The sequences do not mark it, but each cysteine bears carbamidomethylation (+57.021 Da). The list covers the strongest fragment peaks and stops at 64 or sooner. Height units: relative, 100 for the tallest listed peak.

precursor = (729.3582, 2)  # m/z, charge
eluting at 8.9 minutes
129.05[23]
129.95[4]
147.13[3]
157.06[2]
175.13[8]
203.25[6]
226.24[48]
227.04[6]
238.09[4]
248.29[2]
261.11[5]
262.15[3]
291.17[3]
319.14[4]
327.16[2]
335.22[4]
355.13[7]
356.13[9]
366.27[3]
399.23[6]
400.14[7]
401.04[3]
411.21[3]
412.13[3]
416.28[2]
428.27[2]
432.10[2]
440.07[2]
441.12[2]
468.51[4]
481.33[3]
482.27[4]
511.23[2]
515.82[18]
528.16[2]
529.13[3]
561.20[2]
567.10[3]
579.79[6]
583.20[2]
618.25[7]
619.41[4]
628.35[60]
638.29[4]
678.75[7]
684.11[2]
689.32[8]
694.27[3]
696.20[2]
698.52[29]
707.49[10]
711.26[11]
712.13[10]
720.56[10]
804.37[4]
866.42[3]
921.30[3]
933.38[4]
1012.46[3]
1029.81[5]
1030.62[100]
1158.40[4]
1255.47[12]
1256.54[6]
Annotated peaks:
147.13 → y1 +K
248.29 → y2 +T
335.22 → y3 +S
561.20 → y5 +PE
618.25 → y6 +G
689.32 → y7 +A
804.37 → y8 +D
933.38 → y9 +E
1030.62 → y10 +P
515.82 → y10^2
1158.40 → y11 +K
579.79 → y11^2
1255.47 → y12 +P
628.35 → y12^2
203.25 → b2 +TT
428.27 → b4 +PK
129.05 → y1-18
1012.46 → y10-18
411.21 → b4-17
175.13 → a2
400.14 → a4
720.56 → p-18^2
1256.54 → y12 iso1
Peptide: TTPKPEDAGPESTK (high)
Modified residues: none | Mass error: -1.9 ppm | Cleavages seen: 11 of 13 | Organism: Homo sapiens | Measured neutral mass: 1456.702 Da | Order not shown by the fragments: P10-E11

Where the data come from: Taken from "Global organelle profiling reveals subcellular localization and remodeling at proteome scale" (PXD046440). Species listed for the study: Homo sapiens and Human coronavirus OC43. Recorded for this sample: strain: HEK293; material: cells. The peptides come from proteins digested with trypsin. The spectra come from Orbitrap Fusion Lumos, and fragmentation was by HCD. Fragment masses are of low resolution, good to about 0.5 m/z.